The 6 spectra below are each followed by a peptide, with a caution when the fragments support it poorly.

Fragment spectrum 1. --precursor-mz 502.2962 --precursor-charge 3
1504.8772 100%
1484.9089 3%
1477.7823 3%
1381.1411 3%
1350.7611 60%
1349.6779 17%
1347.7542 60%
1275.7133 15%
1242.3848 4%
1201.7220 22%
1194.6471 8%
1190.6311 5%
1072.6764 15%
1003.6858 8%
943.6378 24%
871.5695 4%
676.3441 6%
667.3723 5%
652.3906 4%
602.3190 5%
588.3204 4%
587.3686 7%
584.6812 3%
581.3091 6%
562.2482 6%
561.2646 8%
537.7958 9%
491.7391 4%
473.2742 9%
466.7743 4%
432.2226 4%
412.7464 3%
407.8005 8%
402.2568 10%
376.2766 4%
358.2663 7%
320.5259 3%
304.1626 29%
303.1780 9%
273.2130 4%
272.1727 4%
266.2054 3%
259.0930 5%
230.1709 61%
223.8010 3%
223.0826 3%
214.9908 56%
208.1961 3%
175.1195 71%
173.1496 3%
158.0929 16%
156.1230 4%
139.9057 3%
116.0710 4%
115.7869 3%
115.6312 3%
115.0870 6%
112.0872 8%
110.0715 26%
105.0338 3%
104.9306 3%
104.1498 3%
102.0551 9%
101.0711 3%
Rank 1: K[TMT6plex]K[TMT6plex]VEEEER, probability 50%; or [TMT6plex]-KK[TMT6plex]VEEEER, probability 30%
Too few site-determining ions to place the modification firmly.
Fragment ions, taking the likeliest candidate:
| m/z | ion |
|---|---|
| 1504.88 | precursor |
| 175.12 | y1 |
| 230.17 | intact tag |
| 304.16 | y2 |
| 943.64 | b4 |
| 1201.72 | b6 |
| 158.09 | y1-NH3 |
| 1072.68 | b5 |
| 102.06 | immonium E |
| 112.09 | immonium R-NH3 |
| 407.80 | b3²⁺ |
| 358.27 | b2²⁺ |
| 562.25 | y4 |

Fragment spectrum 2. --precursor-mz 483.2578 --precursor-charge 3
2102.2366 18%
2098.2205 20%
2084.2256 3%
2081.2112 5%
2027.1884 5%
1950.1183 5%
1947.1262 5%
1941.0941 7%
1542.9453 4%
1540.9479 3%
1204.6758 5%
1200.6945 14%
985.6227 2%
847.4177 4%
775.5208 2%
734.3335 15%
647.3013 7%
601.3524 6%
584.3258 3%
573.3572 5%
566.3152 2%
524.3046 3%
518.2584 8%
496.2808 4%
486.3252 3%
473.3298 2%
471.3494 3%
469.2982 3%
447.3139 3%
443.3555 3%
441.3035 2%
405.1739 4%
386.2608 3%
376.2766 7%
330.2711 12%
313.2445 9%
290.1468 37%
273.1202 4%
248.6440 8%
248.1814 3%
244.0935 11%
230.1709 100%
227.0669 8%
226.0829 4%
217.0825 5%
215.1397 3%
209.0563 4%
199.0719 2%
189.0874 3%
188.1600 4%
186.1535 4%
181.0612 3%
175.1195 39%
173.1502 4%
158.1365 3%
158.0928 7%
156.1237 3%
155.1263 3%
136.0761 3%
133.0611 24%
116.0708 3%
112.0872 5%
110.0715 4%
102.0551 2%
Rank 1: DQK[TMT6plex]LSELDDR, probability 99%
Fragment ions:
| m/z | ion |
|---|---|
| 230.17 | intact tag |
| 175.12 | y1 |
| 290.15 | y2 |
| 734.33 | y6 |
| 244.09 | b2 |
| 518.26 | y4 |
| 227.07 | b2-NH3 |
| 158.09 | y1-NH3 |
| 647.30 | y5 |
| 601.35 | b3 |
| 573.36 | a3 |
| 112.09 | immonium R-NH3 |
| 1204.68 | y8 |
| 226.08 | b2-H2O |
| 405.17 | y3 |
| 273.12 | y2-NH3 |
| 847.42 | y7 |
| 584.33 | b3-NH3 |
| 102.06 | immonium E |

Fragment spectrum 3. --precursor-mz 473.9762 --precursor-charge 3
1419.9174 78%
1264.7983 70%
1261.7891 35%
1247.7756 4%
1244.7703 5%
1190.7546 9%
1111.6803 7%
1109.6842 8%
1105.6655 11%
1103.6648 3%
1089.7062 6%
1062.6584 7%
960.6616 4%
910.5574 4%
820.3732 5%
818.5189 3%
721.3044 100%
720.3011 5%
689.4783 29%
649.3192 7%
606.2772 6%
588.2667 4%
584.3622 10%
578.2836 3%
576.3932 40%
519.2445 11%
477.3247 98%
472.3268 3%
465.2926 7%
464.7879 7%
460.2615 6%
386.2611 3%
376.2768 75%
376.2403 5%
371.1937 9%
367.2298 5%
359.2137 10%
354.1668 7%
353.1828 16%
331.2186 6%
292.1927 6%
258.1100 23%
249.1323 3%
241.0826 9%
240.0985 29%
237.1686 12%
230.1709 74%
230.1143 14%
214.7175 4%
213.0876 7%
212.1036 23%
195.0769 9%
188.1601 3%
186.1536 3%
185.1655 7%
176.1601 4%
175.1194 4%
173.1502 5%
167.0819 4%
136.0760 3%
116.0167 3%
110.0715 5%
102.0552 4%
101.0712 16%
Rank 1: no confident match

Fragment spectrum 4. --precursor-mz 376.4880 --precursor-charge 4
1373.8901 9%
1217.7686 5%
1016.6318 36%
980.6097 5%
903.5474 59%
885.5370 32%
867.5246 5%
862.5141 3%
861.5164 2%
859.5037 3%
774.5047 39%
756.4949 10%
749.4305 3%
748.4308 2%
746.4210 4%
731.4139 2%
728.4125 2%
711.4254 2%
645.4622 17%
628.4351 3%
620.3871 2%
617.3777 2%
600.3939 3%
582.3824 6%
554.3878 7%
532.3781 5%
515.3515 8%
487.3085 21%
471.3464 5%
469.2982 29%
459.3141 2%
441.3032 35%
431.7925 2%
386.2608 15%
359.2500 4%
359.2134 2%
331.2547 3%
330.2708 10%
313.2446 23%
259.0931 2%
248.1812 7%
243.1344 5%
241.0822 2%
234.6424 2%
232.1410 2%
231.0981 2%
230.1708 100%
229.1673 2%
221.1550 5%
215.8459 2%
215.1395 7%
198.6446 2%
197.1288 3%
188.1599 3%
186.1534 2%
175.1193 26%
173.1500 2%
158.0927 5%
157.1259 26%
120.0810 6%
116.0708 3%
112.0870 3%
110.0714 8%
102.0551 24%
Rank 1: EK[TMT6plex]LEELK[TMT6plex]R, probability 99%
Fragment ions:
| m/z | ion |
|---|---|
| 230.17 | intact tag |
| 903.55 | y5 |
| 774.50 | y4 |
| 1016.63 | y6 |
| 885.54 | y5-H2O |
| 469.30 | b2-H2O |
| 175.12 | y1 |
| 102.06 | a1 |
| 487.31 | b2 |
| 645.46 | y3 |
| 756.49 | y4-H2O |
| 1373.89 | y7 |
| 515.35 | y2-NH3 |
| 215.14 | internal-LE-CO |
| 582.38 | b3-H2O |
| 471.35 | internal-K[TMT6plex]L |
| 532.38 | y2 |
| 158.09 | y1-NH3 |
| 243.13 | internal-LE |
| 628.44 | y3-NH3 |
| 112.09 | immonium R-NH3 |
| 600.39 | b3 |
| 711.43 | b4-H2O |
| 459.31 | a2 |
| 241.08 | internal-EE-H2O |
| 259.09 | internal-EE |
| 231.10 | internal-EE-CO |

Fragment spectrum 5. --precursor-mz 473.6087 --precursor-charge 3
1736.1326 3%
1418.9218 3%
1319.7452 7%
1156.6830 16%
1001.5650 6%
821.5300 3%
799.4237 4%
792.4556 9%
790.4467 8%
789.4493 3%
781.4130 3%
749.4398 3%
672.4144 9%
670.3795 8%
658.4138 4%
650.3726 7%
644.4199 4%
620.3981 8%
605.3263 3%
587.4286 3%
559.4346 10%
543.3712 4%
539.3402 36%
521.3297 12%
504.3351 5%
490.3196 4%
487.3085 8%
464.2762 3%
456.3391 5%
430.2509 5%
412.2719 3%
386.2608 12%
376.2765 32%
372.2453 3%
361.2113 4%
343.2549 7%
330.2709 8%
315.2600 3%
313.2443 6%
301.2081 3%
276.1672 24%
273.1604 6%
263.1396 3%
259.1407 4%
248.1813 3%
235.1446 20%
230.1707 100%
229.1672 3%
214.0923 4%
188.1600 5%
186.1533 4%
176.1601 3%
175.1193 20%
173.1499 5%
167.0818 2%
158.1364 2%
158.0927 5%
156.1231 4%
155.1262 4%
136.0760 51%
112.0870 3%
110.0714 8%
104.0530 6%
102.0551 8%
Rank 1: VYK[TMT6plex]EMYK[TMT6plex], probability 99%
Fragment ions:
| m/z | ion |
|---|---|
| 230.17 | intact tag |
| 136.08 | immonium Y |
| 539.34 | y2 |
| 376.28 | y1 |
| 235.14 | a2 |
| 1156.68 | y5 |
| 521.33 | y2-H2O |
| 620.40 | b3 |
| 102.06 | immonium E |
| 670.38 | y3 |
| 1319.75 | y6 |
| 650.37 | internal-YK[TMT6plex]E |
| 104.05 | immonium M |
| 799.42 | y4 |
| 781.41 | y4-H2O |
| 263.14 | b2 |
| 749.44 | b4 |

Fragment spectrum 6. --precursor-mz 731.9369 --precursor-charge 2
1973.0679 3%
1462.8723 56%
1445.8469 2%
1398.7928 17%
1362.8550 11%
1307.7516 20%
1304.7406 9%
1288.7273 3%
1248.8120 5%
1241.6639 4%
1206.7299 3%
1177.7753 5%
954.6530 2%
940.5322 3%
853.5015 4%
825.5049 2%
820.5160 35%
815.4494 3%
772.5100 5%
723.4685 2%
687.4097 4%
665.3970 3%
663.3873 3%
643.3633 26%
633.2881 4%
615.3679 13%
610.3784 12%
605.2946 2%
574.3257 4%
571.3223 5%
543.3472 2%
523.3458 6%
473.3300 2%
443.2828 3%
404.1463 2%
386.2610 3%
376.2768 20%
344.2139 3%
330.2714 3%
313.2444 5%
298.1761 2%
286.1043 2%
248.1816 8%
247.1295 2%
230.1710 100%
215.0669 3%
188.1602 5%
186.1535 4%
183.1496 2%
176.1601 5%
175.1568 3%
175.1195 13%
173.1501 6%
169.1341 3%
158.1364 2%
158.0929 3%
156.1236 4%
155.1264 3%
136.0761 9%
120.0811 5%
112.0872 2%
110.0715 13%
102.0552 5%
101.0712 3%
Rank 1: [TMT6plex]-NAK[Succinyl]PLSFK[TMT6plex], probability 85%
Fragment ions:
| m/z | ion |
|---|---|
| 230.17 | intact tag |
| 1462.87 | precursor |
| 820.52 | y5 |
| 643.36 | b3 |
| 376.28 | y1 |
| 615.37 | a3 |
| 610.38 | y3 |
| 523.35 | y2 |
| 120.08 | immonium F |
| 853.50 | b5 |
| 344.21 | b1 |
| 940.53 | b6 |
| 723.47 | y4 |
| 825.50 | a5 |
| 298.18 | internal-PLS |

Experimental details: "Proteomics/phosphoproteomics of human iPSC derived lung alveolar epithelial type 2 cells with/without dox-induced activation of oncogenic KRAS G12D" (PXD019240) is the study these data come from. The specimen is from Homo sapiens. Digestion enzyme: trypsin. The spectra were recorded on Q Exactive HF-X. Note that fragments of known charge are reported as if singly charged.